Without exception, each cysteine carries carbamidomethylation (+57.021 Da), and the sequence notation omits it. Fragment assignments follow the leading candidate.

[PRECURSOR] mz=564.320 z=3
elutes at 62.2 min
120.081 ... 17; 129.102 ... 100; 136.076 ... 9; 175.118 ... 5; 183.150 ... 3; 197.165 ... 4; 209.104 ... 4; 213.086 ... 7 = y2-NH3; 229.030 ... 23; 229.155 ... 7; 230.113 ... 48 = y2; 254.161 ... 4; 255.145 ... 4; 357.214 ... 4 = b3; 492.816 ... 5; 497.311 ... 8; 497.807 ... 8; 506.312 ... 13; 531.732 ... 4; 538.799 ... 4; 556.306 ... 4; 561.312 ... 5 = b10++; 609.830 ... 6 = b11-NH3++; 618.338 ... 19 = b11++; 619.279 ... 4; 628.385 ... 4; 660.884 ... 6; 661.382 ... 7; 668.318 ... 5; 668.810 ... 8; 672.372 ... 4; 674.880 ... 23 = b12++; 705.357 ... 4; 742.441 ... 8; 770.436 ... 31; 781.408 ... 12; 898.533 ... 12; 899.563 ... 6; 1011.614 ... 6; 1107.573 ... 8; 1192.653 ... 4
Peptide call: KLDSGKELHINLIPN
Assignment confidence: strong
Modifications: none
Elemental formula: C75H127N21O23
Calculated mass: 1689.9414 Da
Explained intensity: 24%
Cleavages seen: 5 of 14
Order not fixed by the main ion series: K1-D3, S4-I10, P14-N15

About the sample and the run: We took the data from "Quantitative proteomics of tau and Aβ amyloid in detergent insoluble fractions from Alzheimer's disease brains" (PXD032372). Sample source (organism): Homo sapiens. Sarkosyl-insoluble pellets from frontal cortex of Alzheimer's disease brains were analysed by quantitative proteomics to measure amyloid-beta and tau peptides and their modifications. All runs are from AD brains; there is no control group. Conditions of this sample: material: frontal cortex; clinical group: Alzheimer's disease. The digesting enzyme was Lys-N. Precursors were fragmented using HCD; instrument: Orbitrap Eclipse.